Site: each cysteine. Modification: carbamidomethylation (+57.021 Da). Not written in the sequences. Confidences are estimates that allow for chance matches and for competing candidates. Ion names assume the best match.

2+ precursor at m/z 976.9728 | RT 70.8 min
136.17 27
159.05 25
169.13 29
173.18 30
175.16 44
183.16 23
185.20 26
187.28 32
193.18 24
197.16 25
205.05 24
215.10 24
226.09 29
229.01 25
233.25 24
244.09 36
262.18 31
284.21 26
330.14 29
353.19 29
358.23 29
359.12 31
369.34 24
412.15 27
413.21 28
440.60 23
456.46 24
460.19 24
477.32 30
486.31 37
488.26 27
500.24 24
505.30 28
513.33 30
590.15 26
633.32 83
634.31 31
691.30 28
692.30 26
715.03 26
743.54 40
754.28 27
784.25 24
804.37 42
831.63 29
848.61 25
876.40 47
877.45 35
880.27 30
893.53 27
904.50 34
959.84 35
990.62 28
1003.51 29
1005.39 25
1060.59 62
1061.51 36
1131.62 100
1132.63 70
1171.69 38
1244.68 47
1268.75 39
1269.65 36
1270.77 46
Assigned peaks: a2 = 205.05, b2-H2O = 215.10, y2-H2O = 226.09, b2 = 233.25, y2 = 244.09, b4-H2O = 359.12, b5-NH3 = 488.26, b5 = 505.30, y7 = 633.32, y7 M+1 = 634.31, b7-H2O = 691.30, b8-H2O = 804.37, y9 = 876.40, b9 = 893.53, y11 = 1060.59, y11 M+1 = 1061.51, y12 = 1131.62, y12 M+1 = 1132.63, y13 = 1244.68
Proposed sequence: MTSGQGFIAALDQSGGSTPK
Conf.: 90%
Molecular formula: C82H133N23O30S | Protein: Fructose-bisphosphate aldolase class 1 (MSMEG_3507, A0QY23) | Protein's organism: Mycolicibacterium smegmatis | Order not shown by the fragments: M1-T2, S3-Q5, G6-F7, A10-L11, D12-Q13, S14-T18, P19-K20

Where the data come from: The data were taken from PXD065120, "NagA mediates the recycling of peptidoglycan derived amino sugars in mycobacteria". The sample was prepared from Mycolicibacterium smegmatis. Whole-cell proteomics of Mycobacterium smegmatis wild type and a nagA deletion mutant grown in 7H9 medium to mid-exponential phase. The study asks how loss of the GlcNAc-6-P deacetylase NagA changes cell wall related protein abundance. The sample: material: whole cells; medium: Middlebrook 7H9; time: mid-exponential phase (OD600 0.8); genotype: wild type. Proteolysis was carried out with trypsin. Data were collected on Orbitrap Fusion. The fragment scans are low resolution (about ±0.5 m/z).